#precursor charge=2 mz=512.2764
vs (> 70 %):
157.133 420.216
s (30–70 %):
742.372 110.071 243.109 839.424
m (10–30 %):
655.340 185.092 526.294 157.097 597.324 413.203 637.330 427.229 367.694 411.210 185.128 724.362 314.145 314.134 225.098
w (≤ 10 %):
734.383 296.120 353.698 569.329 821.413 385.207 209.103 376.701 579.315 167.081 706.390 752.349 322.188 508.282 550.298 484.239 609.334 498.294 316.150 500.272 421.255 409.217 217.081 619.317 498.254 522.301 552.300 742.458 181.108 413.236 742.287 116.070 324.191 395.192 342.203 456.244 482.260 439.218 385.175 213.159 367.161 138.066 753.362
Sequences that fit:
* AIPSEVLAHS: 99%
Calculated monoisotopic mass: 1022.5397 Da | Precursor error: -1.4 ppm | Share of listed intensity explained: 87% | Bond coverage: 7 of 9 | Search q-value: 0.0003 | Protein: Glycinin G4 (GY4, P02858) | Protein's organism: Glycine max | Neutral mass: 1022.538 Da | Order not shown by the fragments: A1-I2, H9-S10
Peak annotations: y2 at 243.109; y3 at 314.145; y4 at 427.229; y5 at 526.294; y6 at 655.340; y7 at 742.372; y8 at 839.424; y8(2+) at 420.216; b2 at 185.128; b5 at 498.254; b6 at 597.324; y2-H2O at 225.098; y4-H2O at 409.217; y5-H2O at 508.282; y6-H2O at 637.330; y7-H2O at 724.362; y8-H2O at 821.413; y8-H2O(2+) at 411.210; b6-H2O at 579.315; a2 at 157.133; a6 at 569.329; PS-CO internal at 157.097; PS-H2O internal at 167.081; AH-CO internal at 181.108; PS internal at 185.092; AH internal at 209.103; VL internal at 213.159; SE internal at 217.081; PSE internal at 314.134; SEV internal at 316.150; LAH internal at 322.188; EVL-H2O internal at 324.191; EVL internal at 342.203; PSEV internal at 413.203; EVLA internal at 413.236; VLAH internal at 421.255; immonium H at 110.071

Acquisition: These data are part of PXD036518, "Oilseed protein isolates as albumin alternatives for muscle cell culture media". Sample details: organism: Glycine max; material: soybean protein isolate; extract: alkaline extraction, acid precipitation, soluble at pH 7.2, ultrafiltration 3 kDa. Cleavage enzyme: trypsin. The spectra come from Orbitrap Exploris 480, and fragmentation was by HCD.